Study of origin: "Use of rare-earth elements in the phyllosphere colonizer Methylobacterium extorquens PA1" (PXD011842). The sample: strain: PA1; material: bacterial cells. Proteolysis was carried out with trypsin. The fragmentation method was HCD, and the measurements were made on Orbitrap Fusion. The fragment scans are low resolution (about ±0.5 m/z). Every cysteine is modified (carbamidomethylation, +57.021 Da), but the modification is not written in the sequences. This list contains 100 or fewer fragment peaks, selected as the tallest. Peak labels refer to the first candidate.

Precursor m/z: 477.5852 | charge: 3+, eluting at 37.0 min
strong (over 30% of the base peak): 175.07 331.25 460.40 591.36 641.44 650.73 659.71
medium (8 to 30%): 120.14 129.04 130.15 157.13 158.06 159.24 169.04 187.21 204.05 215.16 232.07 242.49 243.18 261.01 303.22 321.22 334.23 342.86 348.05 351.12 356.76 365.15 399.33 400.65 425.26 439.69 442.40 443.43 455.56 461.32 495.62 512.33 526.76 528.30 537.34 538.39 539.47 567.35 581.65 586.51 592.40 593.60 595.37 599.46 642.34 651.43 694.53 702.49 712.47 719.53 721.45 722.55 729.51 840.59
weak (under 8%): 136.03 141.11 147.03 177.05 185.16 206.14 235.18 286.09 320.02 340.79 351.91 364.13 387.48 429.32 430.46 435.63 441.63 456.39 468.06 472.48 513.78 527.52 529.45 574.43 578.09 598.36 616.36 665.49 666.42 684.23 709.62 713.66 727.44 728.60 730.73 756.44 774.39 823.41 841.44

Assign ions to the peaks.
y1+ +R	175.07
y3+ +GV	331.25
y5+ +ME	591.36
y11++	659.71
b2+ +IE	243.18
b3+ +R	399.33
b4+ +I	512.33
b5+ +E	641.44
b5++	321.22
b6+ +A	712.47
b6++	356.76
b7+ +Q	840.59
y1-H2O+	157.13
y4+ or y8++	460.40
y5+ M+1	592.40
b5+ M+1	642.34
b6+ M+1	713.66
b7+ M+1	841.44

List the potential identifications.
IERIEAQMEGVR
Est. probability: 0.99

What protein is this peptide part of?
2-dehydropantoate 2-reductase (BK022_19650, A0A1S1P296), residues 161 to 172.

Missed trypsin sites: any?
1 missed, following R3.

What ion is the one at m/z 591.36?
m/z 591.36: y5+, the last 5 residues (MEGVR), charge 1+.